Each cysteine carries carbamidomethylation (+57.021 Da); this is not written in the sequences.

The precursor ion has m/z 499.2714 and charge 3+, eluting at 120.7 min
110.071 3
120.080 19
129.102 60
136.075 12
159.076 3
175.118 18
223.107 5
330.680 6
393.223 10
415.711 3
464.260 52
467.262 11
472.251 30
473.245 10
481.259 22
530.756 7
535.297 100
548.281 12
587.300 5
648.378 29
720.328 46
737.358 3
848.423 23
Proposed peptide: YRLDGDKLAAFAR
Est. probability: 0.99
Not ruled out: none in contention
PTMs: none
Molecular formula: C67H106N20O19
Bonds covered: 7 of 12
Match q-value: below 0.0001
Protein match: Acetyltransferase, GNAT family (PP_3406, Q88HF3)
Position in protein: 146-158
Species: Pseudomonas putida
Matched peaks:
| m/z | ion |
|---|---|
| 120.080 | imm F |
| 136.075 | imm Y |
| 175.118 | y1 |
| 393.223 | y3 |
| 415.711 | b7-H2O++ |
| 464.260 | y4 |
| 472.251 | b8-H2O++ |
| 481.259 | b8++ |
| 535.297 | y5 |
| 548.281 | b4 |
| 648.378 | y6 |
| 720.328 | b6 |
| 848.423 | b7 |

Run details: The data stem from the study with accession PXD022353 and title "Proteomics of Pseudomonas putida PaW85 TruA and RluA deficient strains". Species: Pseudomonas putida KT2440. Sample details: strain: PaW85 (KT2440 isogenic); material: whole cells; genotype: truA deletion; medium: M9 glucose + casamino acids; time: mid-log phase. Enzyme: trypsin. Source instrument: LTQ Orbitrap XL.